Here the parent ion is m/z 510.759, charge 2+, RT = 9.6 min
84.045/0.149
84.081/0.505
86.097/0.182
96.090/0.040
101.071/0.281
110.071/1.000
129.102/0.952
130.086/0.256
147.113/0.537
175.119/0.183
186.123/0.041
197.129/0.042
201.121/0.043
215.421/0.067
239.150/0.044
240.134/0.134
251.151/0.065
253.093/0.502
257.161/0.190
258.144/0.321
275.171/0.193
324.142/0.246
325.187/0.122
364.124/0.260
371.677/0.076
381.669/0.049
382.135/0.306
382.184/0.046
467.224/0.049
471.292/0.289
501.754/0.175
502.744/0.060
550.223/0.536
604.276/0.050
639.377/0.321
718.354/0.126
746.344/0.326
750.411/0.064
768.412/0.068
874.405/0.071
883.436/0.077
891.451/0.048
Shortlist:
* HDEPAPVQK (confidence 99%)
Elemental formula: C44H69N13O15
Calculated mass: 1019.5036 Da
Intensity explained: 86%
Cleavages seen: 6 of 8
Fragment assignments: 147.113 y1; 275.171 y2; 471.292 y4; 639.377 y6; 768.412 y7; 253.093 b2; 382.135 b3; 550.223 b5; 324.142 b6²⁺; 746.344 b7; 874.405 b8; 129.102 y1-H2O; 130.086 y1-NH3; 257.161 y2-H2O; 258.144 y2-NH3; 750.411 y7-H2O; 364.124 b3-H2O; 718.354 a7; 501.754 precursor-H2O²⁺; 197.129 internal-PV; 325.187 internal-PVQ; 84.045 imm(E-H2O); 84.081 imm(K-NH3); 101.071 imm(Q); 110.071 imm(H)

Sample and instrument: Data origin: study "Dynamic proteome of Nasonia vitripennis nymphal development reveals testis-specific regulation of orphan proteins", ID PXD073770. The sample was taken from Nasonia vitripennis. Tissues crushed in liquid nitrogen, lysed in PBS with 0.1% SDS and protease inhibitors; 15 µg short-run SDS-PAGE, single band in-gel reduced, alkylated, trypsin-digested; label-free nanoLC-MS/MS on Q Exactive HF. Proteins were proteolysed with trypsin. Spectra from Q Exactive HF.